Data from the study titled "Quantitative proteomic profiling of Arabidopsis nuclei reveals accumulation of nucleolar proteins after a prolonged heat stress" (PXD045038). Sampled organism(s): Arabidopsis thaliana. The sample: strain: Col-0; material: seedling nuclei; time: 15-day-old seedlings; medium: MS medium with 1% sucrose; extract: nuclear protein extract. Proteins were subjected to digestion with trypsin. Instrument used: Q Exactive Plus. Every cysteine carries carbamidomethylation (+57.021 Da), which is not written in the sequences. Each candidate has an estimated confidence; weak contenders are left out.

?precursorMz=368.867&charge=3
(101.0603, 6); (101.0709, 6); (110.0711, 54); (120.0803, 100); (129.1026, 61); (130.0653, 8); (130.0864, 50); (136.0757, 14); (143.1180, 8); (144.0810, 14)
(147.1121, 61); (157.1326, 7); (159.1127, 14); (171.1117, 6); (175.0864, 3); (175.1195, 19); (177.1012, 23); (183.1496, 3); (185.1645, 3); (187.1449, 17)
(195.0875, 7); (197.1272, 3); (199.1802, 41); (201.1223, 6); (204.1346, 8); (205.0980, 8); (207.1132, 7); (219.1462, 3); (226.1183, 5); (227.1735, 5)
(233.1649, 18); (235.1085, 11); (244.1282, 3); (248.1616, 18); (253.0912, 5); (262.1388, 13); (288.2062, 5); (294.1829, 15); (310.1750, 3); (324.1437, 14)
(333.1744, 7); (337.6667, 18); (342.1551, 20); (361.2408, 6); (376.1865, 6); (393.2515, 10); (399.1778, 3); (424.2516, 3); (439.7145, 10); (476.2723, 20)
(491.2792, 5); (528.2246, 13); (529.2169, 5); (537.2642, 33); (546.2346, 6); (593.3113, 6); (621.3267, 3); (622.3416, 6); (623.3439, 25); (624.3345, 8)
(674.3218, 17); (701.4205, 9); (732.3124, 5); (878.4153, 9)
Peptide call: IIGFHGFADK - high, 99%
PTMs: none
Elemental formula: C53H77N13O13
Monoisotopic mass: 1103.5764 Da
Intensity explained: 60%
Backbone bonds with an ion: 6 of 9
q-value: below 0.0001
Measured neutral mass: 1103.579 Da
Assignments:
110.07: imm. H
120.08: imm. F
129.10: y1-H2O+
130.09: y1-NH3+
143.12: internal IG-CO
147.11: y1+
171.11: internal IG
177.10: internal GF-CO
195.09: internal HG
199.18: a2+
205.10: internal GF
227.17: b2+
244.13: y2-H2O+
262.14: y2+
333.17: y3+
337.67: y6++
342.16: internal GFH
399.18: internal GFHG
439.71: y8++
537.26: y5+
674.32: y6+
878.42: y8+